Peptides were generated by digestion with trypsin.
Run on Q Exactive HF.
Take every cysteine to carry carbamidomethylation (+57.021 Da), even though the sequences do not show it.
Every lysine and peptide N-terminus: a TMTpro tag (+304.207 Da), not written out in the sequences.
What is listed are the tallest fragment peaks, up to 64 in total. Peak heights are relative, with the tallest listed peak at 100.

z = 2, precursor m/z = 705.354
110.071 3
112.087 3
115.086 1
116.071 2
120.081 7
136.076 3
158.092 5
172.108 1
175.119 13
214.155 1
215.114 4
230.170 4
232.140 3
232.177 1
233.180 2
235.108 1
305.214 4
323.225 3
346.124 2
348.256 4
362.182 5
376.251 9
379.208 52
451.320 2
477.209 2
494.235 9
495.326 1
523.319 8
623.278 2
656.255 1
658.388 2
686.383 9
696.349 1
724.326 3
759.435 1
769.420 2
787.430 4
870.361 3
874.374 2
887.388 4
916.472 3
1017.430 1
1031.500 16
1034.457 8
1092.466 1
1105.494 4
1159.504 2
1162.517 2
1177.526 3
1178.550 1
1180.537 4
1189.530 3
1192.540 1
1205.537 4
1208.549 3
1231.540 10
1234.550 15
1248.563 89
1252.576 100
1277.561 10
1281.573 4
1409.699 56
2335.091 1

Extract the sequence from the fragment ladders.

From precursor m/z 705.354 and charge 2+, the neutral mass comes to 1408.693 Da.

The y-ion series, read from the C-terminus, with a start of 19.018 (water plus a proton):
y1 175.119: +156.101 = R
y2 232.140: +57.021 = G
y3 379.208: +147.068 = F
y4 494.235: +115.027 = D
y5 623.278: +129.043 = E
y6 724.326: +101.048 = T
y7 887.388: +163.062 = Y
y8 1034.457: +147.069 = F
What is left from the last y ion to MH+: 375.24 = A with the terminal +304.21

From a start of one proton (1.007), the b ions read from the N-terminal end:
b1 376.251: +375.244 = A with the terminal +304.21
b2 523.319: +147.068 = F
b3 686.383: +163.064 = Y
b4 787.430: +101.047 = T
b5 916.472: +129.042 = E
b6 1031.500: +115.028 = D
Going from the last b ion to the whole peptide (MH+ minus water): 360.19 = a gap (residues unknown)

Match: AFYTEDFGR, calculated mass 1408.695 Da.

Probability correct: 99%
Fragment ions: 112.087 Imm-R-NH3 | 120.081 Imm-F | 136.076 Imm-Y | 158.092 y1-NH3 | 175.119 y1 | 215.114 y2-NH3 | 232.140 y2 | 305.214 cleaved tag | 346.124 internal TED | 348.256 a1 | 362.182 y3-NH3 | 376.251 b1 | 379.208 y3 | 477.209 y4-NH3 | 494.235 y4 | 495.326 a2 | 523.319 b2 | 623.278 y5 | 658.388 a3 | 686.383 b3 | 696.349 precursor-H2O^2+ | 724.326 y6 | 759.435 a4 | 769.420 b4-H2O | 787.430 b4 | 870.361 y7-NH3 | 887.388 y7 | 916.472 b5 | 1017.430 y8-NH3 | 1031.500 b6 | 1034.457 y8 | 1409.699 precursor